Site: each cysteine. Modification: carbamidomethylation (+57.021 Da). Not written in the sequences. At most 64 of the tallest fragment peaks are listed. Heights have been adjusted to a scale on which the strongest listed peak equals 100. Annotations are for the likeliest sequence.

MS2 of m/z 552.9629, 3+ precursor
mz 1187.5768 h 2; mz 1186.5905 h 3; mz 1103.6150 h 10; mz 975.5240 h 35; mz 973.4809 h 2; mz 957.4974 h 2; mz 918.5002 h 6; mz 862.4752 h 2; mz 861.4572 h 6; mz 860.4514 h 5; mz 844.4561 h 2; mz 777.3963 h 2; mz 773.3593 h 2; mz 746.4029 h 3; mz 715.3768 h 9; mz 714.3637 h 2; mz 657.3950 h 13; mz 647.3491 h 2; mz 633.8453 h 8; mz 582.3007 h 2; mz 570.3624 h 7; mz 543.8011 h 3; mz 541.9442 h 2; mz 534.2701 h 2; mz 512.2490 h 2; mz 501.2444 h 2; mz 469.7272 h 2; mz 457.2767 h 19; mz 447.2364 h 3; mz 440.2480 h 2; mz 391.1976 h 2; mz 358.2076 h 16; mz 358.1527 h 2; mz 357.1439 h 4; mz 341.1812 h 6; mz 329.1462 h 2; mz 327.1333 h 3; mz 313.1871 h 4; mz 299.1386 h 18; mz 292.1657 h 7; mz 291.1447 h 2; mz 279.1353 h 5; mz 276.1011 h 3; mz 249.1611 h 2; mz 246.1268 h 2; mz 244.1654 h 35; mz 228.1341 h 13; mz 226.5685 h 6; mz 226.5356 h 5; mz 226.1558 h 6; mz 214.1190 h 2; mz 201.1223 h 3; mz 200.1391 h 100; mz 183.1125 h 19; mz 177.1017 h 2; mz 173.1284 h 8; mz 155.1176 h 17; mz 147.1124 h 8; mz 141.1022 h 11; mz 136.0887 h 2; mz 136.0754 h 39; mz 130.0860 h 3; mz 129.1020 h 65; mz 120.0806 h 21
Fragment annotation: {"y1 +K": 147.1124, "y2 +P": 244.1654, "y3 +N": 358.2076, "y4 +V": 457.2767, "y5 +I": 570.3624, "y6 +S": 657.3950, "y9 +GGF": 918.5002, "y10 +G": 975.5240, "y11 +K": 1103.6150, "y12^2 +Y": 633.8453, "y13^2 +Y": 715.3768, "b2 +NI": 228.1341, "b3 +Y": 391.1976, "y1-H2O": 129.1020, "y1-NH3": 130.0860, "y2-H2O": 226.1558, "y3-NH3": 341.1812, "y4-NH3": 440.2480, "y8-NH3": 844.4561, "y11-NH3^2": 543.8011, "a2": 200.1391, "SI-CO internal": 173.1284, "SI-H2O internal": 183.1125, "SI internal": 201.1223, "VN internal": 214.1190, "YK internal": 292.1657, "YY-CO internal": 299.1386, "YY internal": 327.1333, "YYKG internal": 512.2490, "immonium F": 120.0806, "immonium Y": 136.0754}
Likeliest peptide: NIYYKGGGFSIVNPK
ID confidence: 0.99
Mods: none
Protein match: ABC-type dipeptide transport system, periplasmic component (Ferpe_1462, H9UDD8)
Taxon: Fervidobacterium pennivorans
Observed mass: 1655.867 Da

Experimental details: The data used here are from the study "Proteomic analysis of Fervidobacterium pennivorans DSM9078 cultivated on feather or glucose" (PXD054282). Origin (species): Fervidobacterium pennivorans DSM 9078. Sample details: strain: DSM 9078; genome: CP003260. Digestion protease: trypsin. Instrument = Orbitrap Exploris 480.